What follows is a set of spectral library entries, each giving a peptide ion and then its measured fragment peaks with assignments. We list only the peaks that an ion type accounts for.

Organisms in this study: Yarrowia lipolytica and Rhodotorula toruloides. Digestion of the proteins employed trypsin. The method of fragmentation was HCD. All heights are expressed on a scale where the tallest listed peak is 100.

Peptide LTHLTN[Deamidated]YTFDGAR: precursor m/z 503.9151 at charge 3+
Peak: 565.272 / 100 y(5)
Peak: 418.203 / 90 y(4)
Peak: 120.080 / 57 imm F
Peak: 303.177 / 55 y(3)
Peak: 136.075 / 46 imm Y
Peak: 497.910 / 40 precursor-H2O+++
Peak: 844.415 / 37 b(7)
Peak: 666.321 / 29 y(6)
Peak: 927.450 / 28 b(8)-H2O
Peak: 681.357 / 27 b(6)
Peak: 175.118 / 18 y(1)
Peak: 110.070 / 18 imm H
Peak: 283.139 / 14 y(5)++
Peak: 945.473 / 13 b(8)
Peak: 352.196 / 12 b(3)
Peak: 464.230 / 10 b(8)-H2O++
Peak: 465.284 / 7 b(4)
Assignment confidence: high, 98%

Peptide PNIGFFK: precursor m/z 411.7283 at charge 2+
Peak: 725.397 / 100 y(6)
Peak: 212.103 / 83 b(2)
Peak: 498.271 / 61 y(4)
Peak: 611.354 / 54 y(5)
Peak: 294.181 / 44 y(2)
Peak: 120.080 / 38 imm F
Peak: 147.112 / 37 y(1)
Peak: 129.102 / 30 y(1)-H2O
Peak: 403.216 / 28 precursor-NH3++
Peak: 708.370 / 28 y(6)-NH3
Peak: 130.086 / 23 y(1)-NH3
Peak: 184.108 / 15 a(2)
Peak: 441.248 / 12 y(3)
Peak: 228.134 / 12 int NI
Peak: 285.155 / 11 int NIG
Peak: 365.182 / 11 b(4)-NH3
Peak: 325.187 / 11 b(3)
Peak: 318.181 / 10 int IGF
Peak: 432.224 / 9 int NIGF
Peak: 276.170 / 9 y(2)-H2O
Peak: 529.278 / 8 b(5)
Peak: 501.282 / 8 a(5)
Peak: 200.139 / 7 int NI-CO
Peak: 382.209 / 7 b(4)
Peak: 512.249 / 6 b(5)-NH3
Peak: 648.350 / 4 a(6)
Peak: 195.075 / 4 b(2)-NH3
Peak: 676.346 / 3 b(6)
Peak: 352.165 / 3 int GFF
Peak: 205.097 / 3 int GF
Peak: 297.190 / 3 a(3)
Peak: 177.102 / 3 int GF-CO
Peak: 308.161 / 3 b(3)-NH3
Peak: 659.325 / 2 b(6)-NH3
Assignment confidence: high, 99%

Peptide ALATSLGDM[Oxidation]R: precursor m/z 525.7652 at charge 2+
Peak: 866.402 / 100 y(8)
Peak: 157.132 / 85 a(2)
Peak: 795.365 / 66 y(7)
Peak: 185.127 / 66 b(2)
Peak: 694.318 / 62 y(6)
Peak: 494.202 / 55 y(4)
Peak: 607.285 / 30 y(5)
Peak: 802.402 / 29 y(8)-CH4SO
Peak: 256.164 / 25 b(3)
Peak: 516.760 / 25 precursor-H2O++
Peak: 424.699 / 23 y(8)-H2O++
Peak: 322.153 / 23 y(2)
Peak: 731.367 / 18 y(7)-CH4SO
Peak: 848.391 / 14 y(8)-H2O
Peak: 630.319 / 12 y(6)-CH4SO
Peak: 430.204 / 10 y(4)-CH4SO
Peak: 173.091 / 10 int AT
Peak: 481.241 / 9 y(9)-H2O++
Peak: 258.155 / 9 y(2)-CH4SO
Peak: 426.234 / 9 b(5)-H2O
Peak: 357.212 / 8 b(4)
Peak: 433.704 / 7 y(8)++
Peak: 543.287 / 6 y(5)-CH4SO
Peak: 398.185 / 5 y(7)++
Peak: 145.096 / 5 int AT-CO
Peak: 437.180 / 5 y(3)
Peak: 339.201 / 5 b(4)-H2O
Peak: 539.317 / 5 b(6)-H2O
Peak: 338.657 / 4 y(6)-H2O++
Peak: 389.182 / 4 y(7)-H2O++
Peak: 175.118 / 4 y(1)
Peak: 286.175 / 3 int LAT
Peak: 444.244 / 3 b(5)
Peak: 304.146 / 3 y(5)++
Peak: 347.662 / 3 y(6)++
Peak: 711.361 / 3 b(8)-H2O
Peak: 268.165 / 3 int LAT-H2O
Peak: 557.330 / 2 b(6)
Peak: 676.303 / 2 y(6)-H2O
Peak: 777.359 / 2 y(7)-H2O
Peak: 329.218 / 2 a(4)
Peak: 189.086 / 2 int TS
Peak: 171.076 / 2 int TS-H2O
Peak: 173.128 / 2 int SL-CO
Peak: 529.333 / 2 a(6)
Peak: 373.208 / 1 int LATS
Peak: 416.249 / 1 a(5)
Peak: 201.123 / 1 int SL
Assignment confidence: high, 99%

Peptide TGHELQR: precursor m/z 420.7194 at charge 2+
Peak: 341.685 / 100 y(5)++
Peak: 545.304 / 68 y(4)
Peak: 110.071 / 39 imm H
Peak: 370.196 / 31 y(6)++
Peak: 416.261 / 25 y(3)
Peak: 175.118 / 15 y(1)
Peak: 411.715 / 14 precursor-H2O++
Peak: 682.362 / 14 y(5)
Peak: 296.135 / 13 b(3)
Peak: 195.087 / 8 int GH
Peak: 267.108 / 7 int HE
Peak: 425.178 / 6 b(4)
Peak: 303.178 / 6 y(2)
Peak: 527.294 / 5 y(4)-H2O
Peak: 739.380 / 5 y(6)
Peak: 278.124 / 5 b(3)-H2O
Peak: 167.092 / 4 int GH-CO
Peak: 131.081 / 4 a(2)
Peak: 159.076 / 4 b(2)
Peak: 361.191 / 3 y(6)-H2O++
Peak: 249.098 / 3 int HE-H2O
Peak: 412.206 / 3 precursor-NH3++
Peak: 239.113 / 3 int HE-CO
Peak: 286.151 / 2 y(2)-NH3
Peak: 268.140 / 2 a(3)
Peak: 333.171 / 2 y(5)-NH3++
Peak: 324.129 / 2 int GHE
Peak: 158.091 / 2 y(1)-NH3
Peak: 538.256 / 2 b(5)
Peak: 510.266 / 1 a(5)
Peak: 528.276 / 1 y(4)-NH3
Peak: 332.680 / 1 y(5)-H2O++
Peak: 112.086 / 1 imm R-NH3
Peak: 665.333 / 1 y(5)-NH3
Peak: 399.238 / 1 y(3)-NH3
Assignment confidence: high, 99%

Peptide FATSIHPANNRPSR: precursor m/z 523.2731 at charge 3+
Peak: 675.353 / 100 y(12)++
Peak: 456.243 / 61 y(8)++
Peak: 624.830 / 48 y(11)++
Peak: 450.572 / 34 y(12)+++
Peak: 120.080 / 31 imm F
Peak: 710.871 / 26 y(13)++
Peak: 517.270 / 25 precursor-H2O+++
Peak: 191.117 / 23 a(2)
Peak: 474.251 / 18 y(13)+++
Peak: 581.314 / 18 y(10)++
Peak: 219.112 / 16 b(2)
Peak: 110.070 / 12 imm H
Peak: 894.453 / 7 y(8)-NH3
Peak: 666.841 / 6 y(12)-NH3++
Peak: 911.478 / 6 y(8)
Peak: 657.336 / 5 b(6)
Peak: 389.182 / 5 b(4)-H2O
Peak: 666.346 / 5 y(12)-H2O++
Peak: 320.161 / 4 b(3)
Peak: 439.226 / 4 int TSIH
Peak: 447.731 / 4 y(8)-NH3++
Peak: 516.259 / 3 y(9)-NH3++
Peak: 416.886 / 3 y(11)+++
Peak: 515.766 / 3 y(9)-H2O++
Peak: 701.872 / 3 y(13)-H2O++
Peak: 702.363 / 3 y(13)-NH3++
Peak: 359.206 / 3 y(3)
Peak: 502.264 / 2 b(5)-H2O
Peak: 407.715 / 2 y(7)++
Peak: 407.189 / 2 b(4)
Peak: 616.316 / 2 y(11)-NH3++
Peak: 251.148 / 2 int IH
Peak: 173.092 / 2 int AT
Peak: 302.148 / 2 b(3)-H2O
Peak: 605.304 / 2 b(11)++
Peak: 175.118 / 1 y(1)
Peak: 189.086 / 1 int TS
Assignment confidence: high, 99%